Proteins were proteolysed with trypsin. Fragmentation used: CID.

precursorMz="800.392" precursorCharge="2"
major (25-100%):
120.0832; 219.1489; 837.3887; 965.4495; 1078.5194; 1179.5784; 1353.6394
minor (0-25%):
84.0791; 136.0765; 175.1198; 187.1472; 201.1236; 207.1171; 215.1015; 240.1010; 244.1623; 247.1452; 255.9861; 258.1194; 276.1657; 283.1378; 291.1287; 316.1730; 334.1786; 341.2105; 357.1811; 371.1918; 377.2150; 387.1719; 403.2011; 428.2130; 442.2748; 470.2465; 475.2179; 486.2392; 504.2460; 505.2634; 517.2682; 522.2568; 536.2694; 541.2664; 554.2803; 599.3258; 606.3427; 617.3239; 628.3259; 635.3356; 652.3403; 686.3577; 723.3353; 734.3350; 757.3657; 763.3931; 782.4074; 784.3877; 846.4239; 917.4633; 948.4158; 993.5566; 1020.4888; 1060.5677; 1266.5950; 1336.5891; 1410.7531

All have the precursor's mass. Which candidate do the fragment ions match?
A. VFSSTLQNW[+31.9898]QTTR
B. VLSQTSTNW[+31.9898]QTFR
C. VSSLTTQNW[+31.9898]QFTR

A, peptide VFSSTLQNW[+31.9898]QTTR.

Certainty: good, 90%
Marked peaks: 120.0832 [imm F]; 175.1198 [y1]; 219.1489 [a2]; 247.1452 [b2]; 276.1657 [y2]; 334.1786 [b3]; 377.2150 [y3]; 403.2011 [b4-H2O]; 504.2460 [b5-H2O]; 505.2634 [y4]; 522.2568 [b5]; 617.3239 [b6-H2O]; 635.3356 [b6]; 723.3353 [y5]; 763.3931 [b7]; 837.3887 [y6]; 948.4158 [y7-NH3]; 965.4495 [y7]; 1078.5194 [y8]; 1179.5784 [y9]; 1266.5950 [y10]; 1336.5891 [y11-NH3]; 1353.6394 [y11]